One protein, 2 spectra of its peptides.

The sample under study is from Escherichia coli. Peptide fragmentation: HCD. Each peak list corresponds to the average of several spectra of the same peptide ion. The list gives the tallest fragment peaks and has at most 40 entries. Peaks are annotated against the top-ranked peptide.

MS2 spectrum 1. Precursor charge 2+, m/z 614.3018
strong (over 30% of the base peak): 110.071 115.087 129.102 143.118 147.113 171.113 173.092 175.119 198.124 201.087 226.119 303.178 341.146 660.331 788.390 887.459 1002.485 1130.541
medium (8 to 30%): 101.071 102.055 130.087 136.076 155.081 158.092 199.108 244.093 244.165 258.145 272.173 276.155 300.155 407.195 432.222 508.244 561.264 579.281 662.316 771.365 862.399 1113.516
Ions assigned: y1 175.119 | y2 303.178 | y3 432.222 | y4 561.264 | y5 660.331 | y6 788.390 | y7 887.459 | y8 1002.485 | y9 1130.541 | b2 226.119 | b3 341.146 | y1-NH3 158.092 | y6-NH3 771.365 | y9-NH3 1113.516 | a2 198.124 | int. QD 244.093 | Q immonium 101.071 | E immonium 102.055
Top hit: PQDVQVEEQR
Confidence in the match: 0.99

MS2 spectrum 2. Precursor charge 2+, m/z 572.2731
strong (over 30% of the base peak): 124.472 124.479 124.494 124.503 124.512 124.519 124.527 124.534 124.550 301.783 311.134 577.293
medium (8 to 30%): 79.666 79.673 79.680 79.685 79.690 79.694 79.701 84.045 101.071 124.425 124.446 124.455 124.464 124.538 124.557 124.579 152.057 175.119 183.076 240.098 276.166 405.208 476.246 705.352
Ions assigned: y1 175.119 | y2 276.166 | y3 405.208 | y4 476.246 | y5 577.293 | y6 705.352 | b2 183.076 | b3 311.134 | a1 84.045 | Q immonium 101.071
Top hit: Q(pyro)AQQQTAETR
Confidence in the match: 0.99

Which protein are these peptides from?
Ribonuclease E (rne, P21513).

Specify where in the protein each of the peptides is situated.
QAQQQTAETR (645-654), PQDVQVEEQR (851-860).

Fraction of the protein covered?
20 of its 1061 residues (2%).